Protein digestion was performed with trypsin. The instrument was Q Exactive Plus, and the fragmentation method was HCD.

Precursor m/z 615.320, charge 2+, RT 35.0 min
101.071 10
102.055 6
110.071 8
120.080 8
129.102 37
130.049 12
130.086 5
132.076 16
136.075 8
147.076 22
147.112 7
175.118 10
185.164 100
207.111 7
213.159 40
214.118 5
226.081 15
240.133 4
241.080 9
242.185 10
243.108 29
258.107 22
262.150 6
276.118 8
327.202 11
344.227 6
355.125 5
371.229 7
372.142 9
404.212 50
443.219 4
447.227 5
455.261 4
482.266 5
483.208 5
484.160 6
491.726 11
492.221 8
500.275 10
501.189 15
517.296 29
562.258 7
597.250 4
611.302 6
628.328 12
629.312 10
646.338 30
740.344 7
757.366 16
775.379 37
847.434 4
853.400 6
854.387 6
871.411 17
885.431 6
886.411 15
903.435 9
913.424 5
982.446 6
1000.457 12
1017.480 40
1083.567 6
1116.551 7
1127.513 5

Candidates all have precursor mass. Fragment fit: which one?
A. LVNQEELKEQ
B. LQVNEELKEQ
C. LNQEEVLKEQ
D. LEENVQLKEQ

Final answer: A, LVNQEELKEQ. Matched ions (b and y): 13 for A, 9 for B, 6 for C and 6 for D.

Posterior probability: 0.99
Fragment annotation: 101.071 [immonium Q] | 102.055 [immonium E] | 130.049 [y1-NH3+] | 147.076 [y1+] | 185.164 [a2+] | 213.159 [b2+] | 214.118 [int VN] | 242.185 [int LK] | 243.108 [int NQ] | 258.107 [y2-H2O+] | 276.118 [y2+] | 327.202 [b3+] | 371.229 [int ELK] | 404.212 [y3+] | 443.219 [y7-H2O++] | 455.261 [b4+] | 501.189 [int NQEE] | 517.296 [y4+] | 628.328 [y5-H2O+] | 629.312 [y5-NH3+] | 646.338 [y5+] | 757.366 [y6-H2O+] | 775.379 [y6+] | 885.431 [y7-H2O+] | 886.411 [y7-NH3+] | 903.435 [y7+] | 1000.457 [y8-NH3+] | 1017.480 [y8+] | 1083.567 [b9+] | 1116.551 [y9+]